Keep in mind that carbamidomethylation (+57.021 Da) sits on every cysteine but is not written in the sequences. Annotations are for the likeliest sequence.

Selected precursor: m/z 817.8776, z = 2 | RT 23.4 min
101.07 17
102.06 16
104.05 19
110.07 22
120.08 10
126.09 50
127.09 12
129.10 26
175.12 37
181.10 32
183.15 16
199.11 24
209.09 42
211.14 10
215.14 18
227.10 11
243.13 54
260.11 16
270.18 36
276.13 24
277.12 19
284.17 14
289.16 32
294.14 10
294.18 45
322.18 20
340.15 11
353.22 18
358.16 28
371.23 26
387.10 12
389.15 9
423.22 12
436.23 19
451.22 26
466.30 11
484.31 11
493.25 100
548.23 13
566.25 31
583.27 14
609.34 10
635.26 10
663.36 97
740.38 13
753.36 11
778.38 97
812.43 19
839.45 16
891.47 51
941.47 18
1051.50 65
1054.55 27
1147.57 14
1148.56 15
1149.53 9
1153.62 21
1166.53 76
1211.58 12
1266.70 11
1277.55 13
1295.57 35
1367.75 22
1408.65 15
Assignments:
- 102.06: a_1
- 120.08: F immonium
- 126.09: K(ac)-NH3 immonium
- 175.12: y_1
- 183.15: PL-CO internal
- 199.11: a_2
- 209.09: b_2-H2O
- 211.14: PL internal
- 215.14: LE-CO internal
- 227.10: b_2
- 243.13: LE internal
- 289.16: y_2
- 322.18: b_3-H2O
- 340.15: LED-H2O internal
- 358.16: LED internal
- 389.15: DCL internal
- 436.23: y_3
- 451.22: b_4-H2O
- 493.25: y_4
- 566.25: b_5-H2O
- 663.36: y_5
- 753.36: y_12^2
- 778.38: y_6
- 891.47: y_7
- 1051.50: y_8
- 1166.53: y_9
- 1277.55: y_10-H2O
- 1295.57: y_10
- 1408.65: y_11
Sequence: EPLEDCLDK[+42.0106]GFNR
Assignment confidence: 99%
Elemental formula: C69H107N19O25S
Monoisotopic mass: 1633.7406 Da
Mass error: +0.0 ppm
Intensity explained: 62%
Protein match: Anti-sigma factor antagonist (arsI, Q9RIS6)
Organism: Streptomyces coelicolor
Measured neutral mass: 1633.741 Da

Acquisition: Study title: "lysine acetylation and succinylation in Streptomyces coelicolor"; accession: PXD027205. The sample comes from Streptomyces coelicolor. Recorded for this sample: strain: M145; material: mycelium cells; medium: TSB with 50 mM glucose; time: log phase, 2 days. The proteins were cleaved with trypsin. Fragmentation: HCD; instrument: Q Exactive HF-X.